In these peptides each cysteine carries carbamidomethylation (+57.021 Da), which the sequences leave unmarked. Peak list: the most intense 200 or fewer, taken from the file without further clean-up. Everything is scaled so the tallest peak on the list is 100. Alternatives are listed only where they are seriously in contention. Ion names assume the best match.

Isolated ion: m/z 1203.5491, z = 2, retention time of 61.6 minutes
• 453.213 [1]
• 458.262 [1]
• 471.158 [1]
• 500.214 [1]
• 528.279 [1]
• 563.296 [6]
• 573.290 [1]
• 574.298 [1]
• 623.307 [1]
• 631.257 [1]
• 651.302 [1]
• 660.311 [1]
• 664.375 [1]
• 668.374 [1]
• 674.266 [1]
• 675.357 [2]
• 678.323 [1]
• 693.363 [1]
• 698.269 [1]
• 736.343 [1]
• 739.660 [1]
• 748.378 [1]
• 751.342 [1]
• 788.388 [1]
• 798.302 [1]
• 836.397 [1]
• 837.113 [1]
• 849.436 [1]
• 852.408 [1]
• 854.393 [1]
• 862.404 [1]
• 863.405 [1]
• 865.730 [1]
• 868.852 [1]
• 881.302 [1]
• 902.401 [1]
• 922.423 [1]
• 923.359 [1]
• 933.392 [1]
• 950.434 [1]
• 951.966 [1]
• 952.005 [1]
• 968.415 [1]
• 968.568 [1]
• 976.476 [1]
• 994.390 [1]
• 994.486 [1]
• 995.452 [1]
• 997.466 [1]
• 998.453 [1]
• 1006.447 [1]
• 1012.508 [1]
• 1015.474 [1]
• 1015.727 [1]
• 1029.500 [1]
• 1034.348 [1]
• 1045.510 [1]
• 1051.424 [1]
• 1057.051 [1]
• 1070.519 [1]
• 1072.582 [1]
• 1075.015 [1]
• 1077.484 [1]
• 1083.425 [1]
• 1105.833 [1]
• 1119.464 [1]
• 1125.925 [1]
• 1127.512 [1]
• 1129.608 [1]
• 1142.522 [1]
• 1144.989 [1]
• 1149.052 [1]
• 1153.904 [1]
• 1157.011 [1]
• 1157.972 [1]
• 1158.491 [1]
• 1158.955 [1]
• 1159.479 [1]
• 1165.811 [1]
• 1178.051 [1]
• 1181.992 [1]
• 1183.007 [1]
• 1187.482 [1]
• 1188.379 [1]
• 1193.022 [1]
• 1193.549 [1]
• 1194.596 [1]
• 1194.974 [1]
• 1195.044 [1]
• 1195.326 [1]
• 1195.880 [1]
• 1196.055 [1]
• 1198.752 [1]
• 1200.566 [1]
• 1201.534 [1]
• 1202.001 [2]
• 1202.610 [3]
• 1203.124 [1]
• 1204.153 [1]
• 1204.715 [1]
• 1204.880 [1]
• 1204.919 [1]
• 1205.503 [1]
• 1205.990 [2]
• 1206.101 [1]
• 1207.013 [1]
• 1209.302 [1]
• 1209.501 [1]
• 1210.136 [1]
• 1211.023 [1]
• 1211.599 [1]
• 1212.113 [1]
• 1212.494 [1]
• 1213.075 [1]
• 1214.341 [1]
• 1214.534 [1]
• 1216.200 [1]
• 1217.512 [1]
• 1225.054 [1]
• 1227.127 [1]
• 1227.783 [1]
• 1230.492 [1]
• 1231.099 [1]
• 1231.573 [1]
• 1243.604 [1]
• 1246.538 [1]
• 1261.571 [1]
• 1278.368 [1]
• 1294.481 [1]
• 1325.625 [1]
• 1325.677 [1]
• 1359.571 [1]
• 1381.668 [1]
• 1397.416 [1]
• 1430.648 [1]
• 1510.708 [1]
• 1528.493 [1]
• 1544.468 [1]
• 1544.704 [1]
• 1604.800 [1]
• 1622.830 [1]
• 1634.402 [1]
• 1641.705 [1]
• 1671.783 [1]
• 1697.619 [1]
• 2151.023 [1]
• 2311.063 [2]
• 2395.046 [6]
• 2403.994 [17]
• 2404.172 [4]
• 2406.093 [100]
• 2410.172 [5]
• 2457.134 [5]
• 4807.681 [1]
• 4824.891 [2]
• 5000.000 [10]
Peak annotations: y4 563.296, y5 678.323, y7 862.404, y9 1077.484, b4 458.262, b5 573.290, b6 736.343, b7 849.436, b8 1012.508, b10 1200.566, b12 1430.648, b13 1544.704, b16++ 922.423, y5-H2O 660.311, b8-H2O 994.486, precursor-NH3++ 1195.044, precursor 2406.093, b5 13C 574.298
Proposed sequence: TKIDDYLYGMETNPSDPQYR (60%)

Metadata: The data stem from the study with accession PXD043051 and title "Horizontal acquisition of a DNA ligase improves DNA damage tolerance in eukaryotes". The sample was taken from Adineta vaga. The sample: material: whole animal soluble protein extract. Protease used: trypsin. Instrument for these spectra: timsTOF Pro.